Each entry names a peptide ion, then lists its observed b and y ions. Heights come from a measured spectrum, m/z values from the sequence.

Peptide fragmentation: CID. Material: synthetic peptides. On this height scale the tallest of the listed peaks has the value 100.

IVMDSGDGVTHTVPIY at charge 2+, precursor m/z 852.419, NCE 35
mz=392.218 int=37 y3
mz=656.814 int=2 b13++
mz=705.340 int=10 b14++
mz=718.308 int=1 b7
mz=729.393 int=2 y6
mz=746.343 int=4 y14++
mz=761.882 int=10 b15++
mz=830.441 int=4 y7
mz=874.398 int=1 b9
mz=986.531 int=2 y9
mz=1101.557 int=2 y10
mz=1158.579 int=1 y11
mz=1213.552 int=2 b12
mz=1245.611 int=2 y12
mz=1312.620 int=100 b13
mz=1360.638 int=2 y13